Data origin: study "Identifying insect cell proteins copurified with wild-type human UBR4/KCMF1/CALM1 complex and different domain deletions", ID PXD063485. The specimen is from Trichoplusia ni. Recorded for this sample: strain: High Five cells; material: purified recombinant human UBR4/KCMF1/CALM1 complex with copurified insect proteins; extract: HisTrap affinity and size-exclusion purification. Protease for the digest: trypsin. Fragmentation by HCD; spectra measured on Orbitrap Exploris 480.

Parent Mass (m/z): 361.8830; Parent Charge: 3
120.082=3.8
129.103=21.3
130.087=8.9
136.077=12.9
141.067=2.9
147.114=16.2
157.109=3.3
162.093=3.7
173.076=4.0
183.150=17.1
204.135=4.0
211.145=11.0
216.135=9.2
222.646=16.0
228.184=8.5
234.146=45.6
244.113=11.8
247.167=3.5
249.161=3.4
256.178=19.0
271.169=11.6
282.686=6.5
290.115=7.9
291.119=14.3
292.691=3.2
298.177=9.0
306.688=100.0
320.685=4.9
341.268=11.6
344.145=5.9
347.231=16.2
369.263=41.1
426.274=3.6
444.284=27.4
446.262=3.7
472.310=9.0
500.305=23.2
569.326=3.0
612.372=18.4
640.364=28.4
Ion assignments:
- y1, 147.11
- y2, 234.15
- y3, 347.23
- y4, 444.28
- y4²⁺, 222.65
- b2, 256.18
- b3, 369.26
- b4, 500.31
- b5, 569.33
- b6, 640.36
- b6²⁺, 320.69
- y1-H2O, 129.10
- y1-NH3, 130.09
- y2-H2O, 216.14
- y4-H2O, 426.27
- y5-H2O²⁺, 249.16
- b2-NH3²⁺, 120.08
- a2, 228.18
- a3, 341.27
- a4, 472.31
- a6, 612.37
- internal S[Dehydrated]A, 141.07
- internal PL-CO, 183.15
- internal PL, 211.15
- internal PLS, 298.18
Top candidate: RVLMS[Dehydrated]APLSK
Confidence: very likely
PTMs: dehydration on S5 | Calculated monoisotopic mass: 1082.6270 Da | Precursor mass error: +0.1 ppm | From protein: 60S ribosomal protein L26 (LOC113505833, A0A7E5WUF4) | Protein positions: 27-36